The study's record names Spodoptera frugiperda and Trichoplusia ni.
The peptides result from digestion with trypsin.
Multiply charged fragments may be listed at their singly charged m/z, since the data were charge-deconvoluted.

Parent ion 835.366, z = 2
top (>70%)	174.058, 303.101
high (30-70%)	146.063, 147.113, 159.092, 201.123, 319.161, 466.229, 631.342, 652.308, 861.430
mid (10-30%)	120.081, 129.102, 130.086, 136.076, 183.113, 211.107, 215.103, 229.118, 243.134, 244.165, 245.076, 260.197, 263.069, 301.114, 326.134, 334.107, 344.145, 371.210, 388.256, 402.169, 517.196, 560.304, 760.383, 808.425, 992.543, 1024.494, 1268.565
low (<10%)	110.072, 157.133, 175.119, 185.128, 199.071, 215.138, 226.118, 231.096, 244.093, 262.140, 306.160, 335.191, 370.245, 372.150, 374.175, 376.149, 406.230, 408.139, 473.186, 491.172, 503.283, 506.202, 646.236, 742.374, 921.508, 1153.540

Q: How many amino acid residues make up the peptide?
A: The peptide is 14 residues long.

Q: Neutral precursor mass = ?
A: Neutral mass: 1668.717 Da; formula: (m/z − 1.00728) × 2.

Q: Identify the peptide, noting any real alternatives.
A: (ac)-MEVDEYTEAGDQLK [almost certain]

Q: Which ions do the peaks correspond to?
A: [(303.101, "b(2)"), (174.058, "b(1)"), (146.063, "a(1)"), (147.113, "y(1)"), (631.342, "y(6)"), (861.430, "y(8)"), (201.123, "internal EV-CO"), (560.304, "y(5)"), (344.145, "internal EVD"), (402.169, "b(3)"), (129.102, "y(1)-H2O"), (1024.494, "y(9)"), (326.134, "internal EVD-H2O"), (1268.565, "y(11)"), (245.076, "internal DE"), (136.076, "Y immonium"), (229.118, "internal EV"), (130.086, "y(1)-NH3"), (760.383, "y(7)"), (388.256, "y(3)"), (260.197, "y(2)"), (517.196, "b(4)"), (211.107, "internal EV-H2O"), (301.114, "internal GDQ"), (215.103, "internal VD"), (244.093, "internal DQ"), (370.245, "y(3)-H2O"), (374.175, "a(3)"), (503.283, "y(4)"), (473.186, "internal EVDE"), (742.374, "y(7)-H2O"), (372.150, "internal AGDQ"), (1153.540, "y(10)"), (646.236, "b(5)"), (231.096, "internal TE"), (408.139, "internal DEY")]

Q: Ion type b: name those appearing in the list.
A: b1, b2, b3, b4 and b5.